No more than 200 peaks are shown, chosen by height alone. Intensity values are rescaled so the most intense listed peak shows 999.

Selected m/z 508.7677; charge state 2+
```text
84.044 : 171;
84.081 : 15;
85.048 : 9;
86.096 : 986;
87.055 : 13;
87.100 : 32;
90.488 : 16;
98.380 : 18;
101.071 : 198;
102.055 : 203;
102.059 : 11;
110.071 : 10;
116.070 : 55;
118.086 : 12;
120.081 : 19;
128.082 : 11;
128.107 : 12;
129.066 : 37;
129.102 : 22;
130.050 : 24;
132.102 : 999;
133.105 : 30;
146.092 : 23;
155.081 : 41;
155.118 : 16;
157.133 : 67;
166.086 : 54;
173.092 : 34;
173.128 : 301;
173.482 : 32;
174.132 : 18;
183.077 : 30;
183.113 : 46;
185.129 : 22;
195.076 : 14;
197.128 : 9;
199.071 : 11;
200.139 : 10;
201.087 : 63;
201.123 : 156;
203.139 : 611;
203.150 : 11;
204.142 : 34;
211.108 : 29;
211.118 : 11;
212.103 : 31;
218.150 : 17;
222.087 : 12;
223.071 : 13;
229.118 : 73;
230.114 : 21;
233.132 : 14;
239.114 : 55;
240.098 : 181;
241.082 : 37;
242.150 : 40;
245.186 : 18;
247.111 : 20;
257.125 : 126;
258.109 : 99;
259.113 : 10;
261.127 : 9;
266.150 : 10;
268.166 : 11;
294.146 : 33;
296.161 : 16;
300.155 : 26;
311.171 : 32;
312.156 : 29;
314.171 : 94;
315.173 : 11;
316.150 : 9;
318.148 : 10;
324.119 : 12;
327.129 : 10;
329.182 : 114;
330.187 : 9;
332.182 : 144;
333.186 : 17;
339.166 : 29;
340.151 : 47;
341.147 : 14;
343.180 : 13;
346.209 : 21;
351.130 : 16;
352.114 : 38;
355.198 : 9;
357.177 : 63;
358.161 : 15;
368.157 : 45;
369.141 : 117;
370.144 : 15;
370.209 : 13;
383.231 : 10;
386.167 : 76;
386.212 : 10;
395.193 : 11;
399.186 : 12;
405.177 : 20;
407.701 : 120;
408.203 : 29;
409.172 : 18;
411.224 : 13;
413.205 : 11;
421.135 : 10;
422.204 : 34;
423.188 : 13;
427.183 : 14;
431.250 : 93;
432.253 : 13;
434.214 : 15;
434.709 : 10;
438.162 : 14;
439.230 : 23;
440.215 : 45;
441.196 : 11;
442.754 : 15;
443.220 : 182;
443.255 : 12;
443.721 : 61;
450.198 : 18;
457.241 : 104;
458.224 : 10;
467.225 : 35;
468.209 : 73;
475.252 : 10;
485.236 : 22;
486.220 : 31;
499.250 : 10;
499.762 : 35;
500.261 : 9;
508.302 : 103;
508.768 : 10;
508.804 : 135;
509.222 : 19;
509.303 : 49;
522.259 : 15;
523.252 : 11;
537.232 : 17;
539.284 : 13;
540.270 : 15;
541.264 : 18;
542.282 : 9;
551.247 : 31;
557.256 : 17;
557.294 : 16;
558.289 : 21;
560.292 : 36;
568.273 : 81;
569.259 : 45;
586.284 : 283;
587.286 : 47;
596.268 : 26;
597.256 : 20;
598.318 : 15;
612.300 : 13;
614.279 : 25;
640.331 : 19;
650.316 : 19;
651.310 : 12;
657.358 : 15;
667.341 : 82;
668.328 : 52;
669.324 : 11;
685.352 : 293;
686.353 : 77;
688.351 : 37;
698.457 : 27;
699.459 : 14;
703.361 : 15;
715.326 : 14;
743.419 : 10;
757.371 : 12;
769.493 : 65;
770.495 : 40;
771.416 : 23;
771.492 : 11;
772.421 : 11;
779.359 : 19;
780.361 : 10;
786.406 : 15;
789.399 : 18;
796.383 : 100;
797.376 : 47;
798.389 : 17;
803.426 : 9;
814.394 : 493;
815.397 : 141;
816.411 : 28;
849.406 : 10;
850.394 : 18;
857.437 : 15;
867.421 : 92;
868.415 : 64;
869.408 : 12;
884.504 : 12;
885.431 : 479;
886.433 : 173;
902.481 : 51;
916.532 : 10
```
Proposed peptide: SLQQEVEAL
P(correct): 0.99
Mods: none | Molecular formula: C43H73N11O17 | Error: +2.2 ppm | Explained intensity: 73% | Cleavages seen: 7 of 8 | From protein: Dynactin subunit 1 (DCTN1, Q14203) | Species: Homo sapiens
Peaks accounted for:
- 132.102: y(1)
- 86.096: immonium L/I
- 203.139: y(2)
- 814.394: b(7)
- 885.431: b(8)
- 173.128: a(2)
- 685.352: b(6)
- 586.284: b(5)
- 102.055: immonium E
- 101.071: immonium Q
- 240.098: internal QE-H2O
- 886.433: b(8) 13C
- 84.044: immonium E-H2O
- 201.123: b(2)
- 332.182: y(3)
- 815.397: b(7) 13C
- 257.125: internal QQ
- 329.182: b(3)
- 457.241: b(4)
- 796.383: b(7)-H2O
- 258.109: internal QE
- 314.171: y(3)-H2O
- 431.250: y(4)
- 867.421: b(8)-H2O
- 667.341: b(6)-H2O
- 568.273: b(5)-H2O
- 686.353: b(6) 13C
- 386.167: internal QQE
- 229.118: internal EV
- 357.177: internal QEV
- 201.087: internal EA
- 668.328: b(6)-NH3
- 340.151: internal EVE-H2O
- 587.286: b(5) 13C
- 797.376: b(7)-NH3
- 183.113: b(2)-H2O
- 440.215: b(4)-NH3
- 569.259: b(5)-NH3
- 368.157: internal QQE-H2O
- 242.150: internal LQ
- 688.351: y(6)
- 560.292: y(5)
- 499.762: parent-H2O 2+
- 173.092: internal EA-CO
- 204.142: y(2) 13C
- 311.171: b(3)-H2O
- 87.100: immonium L/I 13C
- 486.220: internal QEVE
- 133.105: y(1) 13C
- 183.077: internal EA-H2O
- 312.156: b(3)-NH3
- 211.108: internal EV-H2O
- 339.166: internal QEV-H2O
- 816.411: y(7)
- 300.155: internal VEA
- 439.230: b(4)-H2O
- 185.129: y(2)-H2O
- 485.236: internal QQEV
- 558.289: a(5)
- 230.114: internal QE-CO
- 174.132: a(2) 13C
- 333.186: y(3) 13C
- 657.358: a(6)
- 358.161: internal EVE
- 857.437: a(8)
- 370.209: internal LQQ
- 432.253: y(4) 13C
- 315.173: y(3)-H2O 13C
- 259.113: internal QE 13C
- 499.250: internal LQQE
- 508.768: parent 2+
- 500.261: parent-H2O 2+ 13C
- 85.048: immonium E-H2O 13C
- 330.187: b(3) 13C
- 542.282: y(5)-H2O
Probably co-isolated: VM(ox)APRTVLL, 2+, precursor 508.30. Ions: y(2) 245.186, b(2) 247.111, b(3) 318.148, y(6) 698.457, y(7) 769.493, b(7) 771.416, b(8) 884.504, y(8) 916.532

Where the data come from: The sample is from Homo sapiens. Experimental condition: run type: fraction series; strain: SK-N-MC expressing HLA-A*02:01; material: cells; health: Ewing sarcoma; treatment: interferon gamma; dose: 100 IU/mL; time: 24 h; extract: HLA class I peptides (bb7.2 immunoprecipitation); fraction: 2. Protease: none. Which instrument and fragmentation? Orbitrap Fusion and HCD.